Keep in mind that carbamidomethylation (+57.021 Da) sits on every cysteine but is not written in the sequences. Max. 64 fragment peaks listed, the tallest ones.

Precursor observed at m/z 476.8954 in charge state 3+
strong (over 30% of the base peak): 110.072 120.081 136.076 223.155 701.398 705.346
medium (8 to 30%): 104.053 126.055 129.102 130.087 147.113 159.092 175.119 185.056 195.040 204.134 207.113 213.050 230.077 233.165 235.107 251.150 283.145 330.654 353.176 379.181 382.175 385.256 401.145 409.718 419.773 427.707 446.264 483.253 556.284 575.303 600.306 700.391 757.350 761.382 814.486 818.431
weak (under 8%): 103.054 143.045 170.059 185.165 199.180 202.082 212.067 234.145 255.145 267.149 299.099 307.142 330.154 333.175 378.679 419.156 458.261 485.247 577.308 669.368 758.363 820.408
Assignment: DNSFFIGANCRK, probability 90%
Formula: C61H93N19O19S; Monoisotopic mass: 1427.6616 Da; Mass error: +1.9 ppm; Intensity explained: 35%; Bonds covered: 5 of 11; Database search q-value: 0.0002; Neutral mass: 1427.664 Da
Labelled peaks:
120.08: immonium F
705.35: y6
483.25: y8 2+
129.10: y1-H2O
409.72: y7 2+
353.18: y6 2+
230.08: b2
147.11: y1
818.43: y7
130.09: y1-NH3
213.05: b2-NH3
600.31: y10 2+
382.18: SFF internal
212.07: b2-H2O
299.10: b3-H2O
202.08: a2

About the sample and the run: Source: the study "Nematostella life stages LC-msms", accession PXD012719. Biological source: Nematostella vectensis. Digestion enzyme: trypsin. The instrument was Q Exactive, and the fragmentation method was HCD.